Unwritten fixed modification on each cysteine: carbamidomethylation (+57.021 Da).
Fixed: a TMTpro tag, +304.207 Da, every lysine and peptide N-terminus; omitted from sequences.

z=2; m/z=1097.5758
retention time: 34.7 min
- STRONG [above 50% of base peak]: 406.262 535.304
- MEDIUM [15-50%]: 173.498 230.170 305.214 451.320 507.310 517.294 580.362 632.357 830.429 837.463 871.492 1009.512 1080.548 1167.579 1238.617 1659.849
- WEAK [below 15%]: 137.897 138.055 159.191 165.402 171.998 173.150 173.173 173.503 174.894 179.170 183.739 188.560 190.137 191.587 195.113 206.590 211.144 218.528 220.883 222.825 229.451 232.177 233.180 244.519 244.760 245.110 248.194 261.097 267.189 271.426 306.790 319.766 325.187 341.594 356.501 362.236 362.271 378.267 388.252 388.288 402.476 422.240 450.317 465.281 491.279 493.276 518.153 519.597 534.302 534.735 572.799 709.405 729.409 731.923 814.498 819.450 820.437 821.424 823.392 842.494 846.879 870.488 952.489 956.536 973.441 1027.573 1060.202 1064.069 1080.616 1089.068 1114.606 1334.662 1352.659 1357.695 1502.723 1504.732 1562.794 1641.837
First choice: TEPPLNASAGDQEEK (99%)
Formula: C81[13C]14H154N20[15N]4O34 | Mass error: -1.8 ppm | Bonds covered: 14 of 14 | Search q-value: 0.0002 | Source protein: Hypoxia up-regulated protein 1 (Hyou1, Q63617) | Residues: 926-940 | Order not fixed by the main ion series: none
Assignments:
535.304: b2
406.262: b1
451.320: y1
830.429: y13(2+)
305.214: intact tag
507.310: a2
837.463: y4
1009.512: y6
1659.849: y13
1167.579: y8
1080.548: y7
1238.617: y9
632.357: b3
580.362: y2
517.294: b2-H2O
814.498: a5
1352.659: y10
820.437: y4-NH3
378.267: a1
709.405: y3
1027.573: b7
956.536: b6
842.494: b5
422.240: int(PPLN)
493.276: int(PPLNA)
325.187: int(PLN)
1114.606: b8
821.424: y13-H2O(2+)
952.489: y5
729.409: b4
1089.068: precursor-NH3(2+)
1562.794: y12
1357.695: b11
195.113: int(PP)
819.450: y4-H2O
1334.662: y10-H2O
1641.837: y13-H2O
211.144: int(PL)

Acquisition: Taxon: Rattus norvegicus. Proteolytic enzyme: trypsin. Spectra were acquired by HCD fragmentation; the instrument was Orbitrap Fusion.